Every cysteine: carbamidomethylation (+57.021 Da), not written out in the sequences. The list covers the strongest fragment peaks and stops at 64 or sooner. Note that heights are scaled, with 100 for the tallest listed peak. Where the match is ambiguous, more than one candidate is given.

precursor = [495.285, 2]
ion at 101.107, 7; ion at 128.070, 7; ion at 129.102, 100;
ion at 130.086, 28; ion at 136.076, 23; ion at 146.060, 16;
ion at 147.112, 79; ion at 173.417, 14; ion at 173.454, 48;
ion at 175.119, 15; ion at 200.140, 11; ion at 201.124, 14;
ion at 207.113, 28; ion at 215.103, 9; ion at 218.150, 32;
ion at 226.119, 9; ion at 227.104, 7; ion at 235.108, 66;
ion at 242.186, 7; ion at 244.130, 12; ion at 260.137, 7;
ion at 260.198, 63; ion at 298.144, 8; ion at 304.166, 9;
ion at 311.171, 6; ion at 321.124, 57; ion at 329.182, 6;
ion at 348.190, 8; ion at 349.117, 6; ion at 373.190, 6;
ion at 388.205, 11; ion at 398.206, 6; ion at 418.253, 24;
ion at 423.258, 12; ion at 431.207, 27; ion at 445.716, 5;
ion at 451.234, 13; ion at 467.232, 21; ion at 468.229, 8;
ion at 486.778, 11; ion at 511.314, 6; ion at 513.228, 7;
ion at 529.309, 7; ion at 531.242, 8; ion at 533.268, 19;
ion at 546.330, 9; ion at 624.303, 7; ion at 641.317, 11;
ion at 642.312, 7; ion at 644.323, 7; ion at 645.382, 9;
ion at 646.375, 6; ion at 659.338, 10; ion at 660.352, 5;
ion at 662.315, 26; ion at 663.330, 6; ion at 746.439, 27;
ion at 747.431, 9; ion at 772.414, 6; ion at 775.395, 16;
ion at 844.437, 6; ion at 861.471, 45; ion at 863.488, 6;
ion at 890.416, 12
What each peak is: 129.102 -> y(1)-H2O; 147.112 -> y(1); 861.471 -> y(8); 218.150 -> y(2); 130.086 -> y(1)-NH3; 746.439 -> y(7); 201.124 -> y(2)-NH3; 244.130 -> b(2); 200.140 -> y(2)-H2O; 486.778 -> precursor-NH3(2+); 641.317 -> b(6)-H2O; 659.338 -> b(6); 546.330 -> y(5); 226.119 -> b(2)-H2O; 645.382 -> y(6); 642.312 -> b(6)-NH3; 227.104 -> b(2)-NH3; 529.309 -> y(5)-NH3; 101.107 -> a(1); 844.437 -> y(8)-NH3; 772.414 -> b(7); 311.171 -> int TVQ-H2O; 329.182 -> int TVQ
Call: KDTVQSIAK, 99%
Theoretical neutral mass: 988.5553 Da
Explained intensity: 41%
Backbone bonds with an ion: 7 of 8
Protein match: Peptidase, M23 family (HMPREF0397_0565, D5RBI0)
Organism: Fusobacterium nucleatum
Residues the ladder does not order: Q5-S6

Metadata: The sample is from Fusobacterium nucleatum subsp. nucleatum ATCC 23726. The sample: strain: ATCC 23726. The digest was prepared with trypsin. Which instrument and fragmentation? Orbitrap Fusion and HCD.